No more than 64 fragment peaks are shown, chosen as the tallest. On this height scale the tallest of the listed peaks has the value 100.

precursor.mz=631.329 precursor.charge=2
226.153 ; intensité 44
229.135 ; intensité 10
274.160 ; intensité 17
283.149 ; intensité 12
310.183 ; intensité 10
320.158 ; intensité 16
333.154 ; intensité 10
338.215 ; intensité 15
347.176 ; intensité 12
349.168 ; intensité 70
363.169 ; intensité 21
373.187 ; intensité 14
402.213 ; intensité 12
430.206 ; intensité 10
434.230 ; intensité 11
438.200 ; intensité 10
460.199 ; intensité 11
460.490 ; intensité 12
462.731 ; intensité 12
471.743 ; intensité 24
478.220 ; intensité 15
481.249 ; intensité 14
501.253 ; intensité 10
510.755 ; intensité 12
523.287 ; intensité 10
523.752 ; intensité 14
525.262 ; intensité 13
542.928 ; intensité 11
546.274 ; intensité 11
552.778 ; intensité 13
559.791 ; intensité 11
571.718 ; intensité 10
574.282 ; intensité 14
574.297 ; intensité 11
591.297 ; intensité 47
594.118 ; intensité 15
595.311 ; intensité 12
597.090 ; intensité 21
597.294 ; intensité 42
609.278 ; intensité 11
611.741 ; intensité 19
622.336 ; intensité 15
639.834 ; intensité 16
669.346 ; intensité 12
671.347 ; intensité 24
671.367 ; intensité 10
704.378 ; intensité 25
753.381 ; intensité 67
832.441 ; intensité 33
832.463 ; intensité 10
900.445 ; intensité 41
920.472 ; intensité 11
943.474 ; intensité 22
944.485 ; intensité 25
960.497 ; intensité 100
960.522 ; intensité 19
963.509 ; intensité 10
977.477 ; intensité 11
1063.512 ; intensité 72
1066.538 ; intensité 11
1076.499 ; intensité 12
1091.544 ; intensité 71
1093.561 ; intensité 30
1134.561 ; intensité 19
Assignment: [Carbamidomethyl]-LMQQLLESDK, 80%
Observed mass: 1260.643 Da
Fragment ions:
y3 349.168
y4 478.220
y5 591.297
y6 704.378
y7 832.441
y8 960.497
y9 1091.544
y9²⁺ 546.274
b3 430.206
b5 671.347
y4-H2O 460.199
y5-NH3 574.282
y8-NH3 943.474
y8-H2O²⁺ 471.743
a2 274.160
a3 402.213
y8-NH3 iso1 944.485

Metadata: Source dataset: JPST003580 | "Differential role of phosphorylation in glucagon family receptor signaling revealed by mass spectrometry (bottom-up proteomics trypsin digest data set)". Species of origin: Homo sapiens. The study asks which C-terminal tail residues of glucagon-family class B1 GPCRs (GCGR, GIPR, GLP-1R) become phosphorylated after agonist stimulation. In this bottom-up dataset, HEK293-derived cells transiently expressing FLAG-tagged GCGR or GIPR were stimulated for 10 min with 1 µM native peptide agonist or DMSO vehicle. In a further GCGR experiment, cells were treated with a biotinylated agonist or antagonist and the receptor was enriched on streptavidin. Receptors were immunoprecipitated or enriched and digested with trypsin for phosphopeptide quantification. Recorded for this sample: strain: FreeStyle 293-F; material: cells; treatment: biotinylated GCGR agonist; dose: 1 µM; time: 10 min. Proteins were subjected to digestion with trypsin.